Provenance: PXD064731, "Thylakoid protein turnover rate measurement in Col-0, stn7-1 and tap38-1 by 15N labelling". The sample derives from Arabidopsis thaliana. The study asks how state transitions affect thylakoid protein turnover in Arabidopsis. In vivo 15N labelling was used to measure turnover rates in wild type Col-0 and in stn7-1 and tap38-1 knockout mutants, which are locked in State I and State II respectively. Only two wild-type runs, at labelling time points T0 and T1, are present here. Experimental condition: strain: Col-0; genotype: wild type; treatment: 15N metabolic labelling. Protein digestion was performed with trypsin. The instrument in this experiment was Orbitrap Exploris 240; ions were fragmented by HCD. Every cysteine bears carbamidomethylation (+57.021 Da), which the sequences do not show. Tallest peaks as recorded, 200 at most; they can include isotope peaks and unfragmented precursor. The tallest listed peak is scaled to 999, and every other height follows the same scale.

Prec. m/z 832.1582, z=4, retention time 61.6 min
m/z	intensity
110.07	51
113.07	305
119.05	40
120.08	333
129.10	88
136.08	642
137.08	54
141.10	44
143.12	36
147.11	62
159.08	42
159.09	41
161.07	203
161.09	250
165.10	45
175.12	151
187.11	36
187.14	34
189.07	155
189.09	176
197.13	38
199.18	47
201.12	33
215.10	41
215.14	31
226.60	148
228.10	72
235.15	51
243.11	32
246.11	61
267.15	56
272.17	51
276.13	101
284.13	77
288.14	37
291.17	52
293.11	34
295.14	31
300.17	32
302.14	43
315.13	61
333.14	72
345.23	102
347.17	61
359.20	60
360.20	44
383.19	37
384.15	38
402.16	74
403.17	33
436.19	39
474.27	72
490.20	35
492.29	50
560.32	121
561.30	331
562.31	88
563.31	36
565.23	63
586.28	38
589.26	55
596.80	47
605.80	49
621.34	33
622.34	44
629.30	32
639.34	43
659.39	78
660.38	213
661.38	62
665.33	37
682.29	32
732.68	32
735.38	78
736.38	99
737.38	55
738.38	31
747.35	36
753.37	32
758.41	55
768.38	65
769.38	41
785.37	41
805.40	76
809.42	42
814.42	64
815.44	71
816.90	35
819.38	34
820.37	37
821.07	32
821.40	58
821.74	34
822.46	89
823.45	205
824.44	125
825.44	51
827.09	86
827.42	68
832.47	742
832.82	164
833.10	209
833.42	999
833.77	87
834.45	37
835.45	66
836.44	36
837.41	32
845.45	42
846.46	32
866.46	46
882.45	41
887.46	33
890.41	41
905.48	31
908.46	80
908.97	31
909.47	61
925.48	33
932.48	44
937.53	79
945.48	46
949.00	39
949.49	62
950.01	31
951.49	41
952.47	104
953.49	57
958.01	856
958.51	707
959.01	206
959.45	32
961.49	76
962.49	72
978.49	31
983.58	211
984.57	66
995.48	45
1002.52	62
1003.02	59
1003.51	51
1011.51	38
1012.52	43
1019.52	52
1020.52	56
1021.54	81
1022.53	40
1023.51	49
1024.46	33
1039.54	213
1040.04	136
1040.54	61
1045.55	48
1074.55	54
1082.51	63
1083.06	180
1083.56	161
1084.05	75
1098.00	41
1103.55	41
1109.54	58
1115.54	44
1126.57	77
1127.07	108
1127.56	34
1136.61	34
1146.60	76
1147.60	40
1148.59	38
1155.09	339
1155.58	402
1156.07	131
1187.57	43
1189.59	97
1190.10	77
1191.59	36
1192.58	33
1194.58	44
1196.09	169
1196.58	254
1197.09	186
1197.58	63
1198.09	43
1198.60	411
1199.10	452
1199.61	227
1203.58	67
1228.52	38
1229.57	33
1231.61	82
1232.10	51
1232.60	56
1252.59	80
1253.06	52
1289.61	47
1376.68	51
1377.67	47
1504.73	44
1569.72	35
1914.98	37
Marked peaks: 136.08: Imm-Y, 120.08: Imm-F, 561.30: y5, 1196.58: y22^2+i, 660.38: y6, 823.45: y7, 161.07: a2, 1197.09: y22^2+2i, 1196.09: y22^2, 189.07: b2, 175.12: y1, 824.44: y7+i, 952.47: y8, 345.23: y3, 562.31: y5+i, 1231.61: y23^2, 284.13: int. VDS-H2O, 474.27: y4, 661.38: y6+i, 347.17: int. FQA, 821.40: y23^3, 1232.60: y23^2+2i, 589.26: b6, 137.08: Imm-Y+i, 1232.10: y23^2+i, 110.07: Imm-H, 1289.61: y11, 1115.54: y9, 302.14: int. VDS, 1187.57: b23^2, 288.14: b3, 563.31: y5+2i, 490.20: b5, 821.74: y23^3+i
First choice: GMVDSVFQAPMGTGTHHAVLSSYEYVSQ(deam)GLR (90%)
Modified residues: deamidation on Q28 | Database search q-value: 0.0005 | Neutral mass: 3324.604 Da | Stretches of unproven order: G1-M2, D4-S5, F7-Q8, P10-L20, G29-L30